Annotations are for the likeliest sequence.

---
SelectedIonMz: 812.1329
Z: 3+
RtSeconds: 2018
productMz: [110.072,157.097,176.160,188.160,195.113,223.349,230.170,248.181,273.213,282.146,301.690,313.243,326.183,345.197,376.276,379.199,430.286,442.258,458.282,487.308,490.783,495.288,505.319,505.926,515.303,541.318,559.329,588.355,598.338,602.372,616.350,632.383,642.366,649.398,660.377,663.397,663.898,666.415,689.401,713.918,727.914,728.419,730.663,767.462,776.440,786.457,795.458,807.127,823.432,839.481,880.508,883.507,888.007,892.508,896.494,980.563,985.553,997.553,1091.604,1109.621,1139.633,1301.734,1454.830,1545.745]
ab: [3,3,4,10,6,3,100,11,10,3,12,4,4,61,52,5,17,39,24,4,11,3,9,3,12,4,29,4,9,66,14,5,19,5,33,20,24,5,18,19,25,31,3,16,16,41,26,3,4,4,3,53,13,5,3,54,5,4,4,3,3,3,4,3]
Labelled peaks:
195.113	int PP
230.170	cleaved tag
282.146	int PPS
301.690	y3²⁺
345.197	b1
376.276	y1
379.199	int PPPS
430.286	a2
442.258	y6²⁺
458.282	b2
487.308	y2-H2O
490.783	y7²⁺
505.319	y2
541.318	b3-H2O
559.329	b3
602.372	y3
632.383	a4
642.366	b4-H2O
660.377	b4
663.397	b8²⁺
663.898	b8²⁺+i
666.415	int PPNK[TMT6plex]
689.401	y4
727.914	b9²⁺
728.419	b9²⁺+i
776.440	b10²⁺
786.457	y5
795.458	int PPNK[TMT6plex]E
839.481	y11²⁺
883.507	y6
888.007	y12²⁺
892.508	int PPNK[TMT6plex]EP
980.563	y7
1454.830	b9
Likeliest peptide: [TMT6plex]-DITTPPNK[TMT6plex]EPPPSPEK[TMT6plex]
P(correct): 0.99
Chemical formula: C101[13C]12H183N22[15N]3O33; Calculated monoisotopic mass: 2433.3724 Da; Share of listed intensity explained: 82%; Source protein: Microtubule-associated protein 4 (Map4, P27546); Location: 655-670; Protein's organism: Mus musculus; Specificity: one end was not made by the enzyme; Order not shown by the fragments: P6-K8

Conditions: Sample source (organism): Mus musculus. Experimental condition: strain: C57BL/6 background; material: tibialis anterior muscle; health: mixed: healthy and Duchenne muscular dystrophy models; time: 16 weeks of age; multiplexed genotypes: wild type, mdx, mdx52 (3 mice each); fraction: IEF fraction 60. Peptides were generated by digestion with trypsin. MS/MS on Q Exactive, fragmentation by HCD.